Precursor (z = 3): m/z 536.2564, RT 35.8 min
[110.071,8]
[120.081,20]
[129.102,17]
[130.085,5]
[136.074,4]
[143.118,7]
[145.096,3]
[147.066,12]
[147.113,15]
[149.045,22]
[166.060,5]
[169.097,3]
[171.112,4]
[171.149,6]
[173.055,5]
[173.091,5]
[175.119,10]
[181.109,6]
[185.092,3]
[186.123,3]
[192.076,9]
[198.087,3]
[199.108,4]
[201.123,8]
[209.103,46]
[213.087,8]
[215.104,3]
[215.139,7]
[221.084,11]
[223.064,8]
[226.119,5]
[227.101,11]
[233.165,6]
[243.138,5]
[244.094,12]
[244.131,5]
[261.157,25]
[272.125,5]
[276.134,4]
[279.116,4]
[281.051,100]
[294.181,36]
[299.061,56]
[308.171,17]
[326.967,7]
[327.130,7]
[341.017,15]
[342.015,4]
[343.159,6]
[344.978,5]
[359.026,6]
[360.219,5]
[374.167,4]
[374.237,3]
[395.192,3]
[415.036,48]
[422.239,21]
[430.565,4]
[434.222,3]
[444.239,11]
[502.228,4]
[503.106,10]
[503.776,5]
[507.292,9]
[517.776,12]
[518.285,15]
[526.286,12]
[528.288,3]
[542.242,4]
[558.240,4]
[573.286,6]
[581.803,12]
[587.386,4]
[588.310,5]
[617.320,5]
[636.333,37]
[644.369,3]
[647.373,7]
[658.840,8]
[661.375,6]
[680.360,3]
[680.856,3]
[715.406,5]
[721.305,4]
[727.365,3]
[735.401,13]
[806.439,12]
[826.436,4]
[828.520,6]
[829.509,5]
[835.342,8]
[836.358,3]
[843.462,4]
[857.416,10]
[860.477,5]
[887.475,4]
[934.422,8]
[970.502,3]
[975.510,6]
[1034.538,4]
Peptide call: QSLAC[Carbamidomethyl]IVNYHMDR (confidence 0.90)
Modified residues: carbamidomethylation on C5
Molecular formula: C67H107N21O21S2
Matched intensity: 5%
Backbone bonds with an ion: 5 of 12
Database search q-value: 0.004
Residues the ladder does not order: Q1-I6, H10-D12
Annotation: y1 at 175.119, y6 at 835.342, imm(H) at 110.071, y7 at 934.422, y4 at 558.240, y5 at 721.305, b5-H2O at 542.242, imm(Y) at 136.074, b2-H2O at 198.087

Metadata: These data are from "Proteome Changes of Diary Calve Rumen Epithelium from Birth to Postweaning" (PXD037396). In terms of species, the sample is from Bos taurus. Experimental condition: strain: Holstein; material: rumen epithelium. Proteins were cut into peptides with trypsin. Recorded with HCD fragmentation (instrument: Q Exactive HF).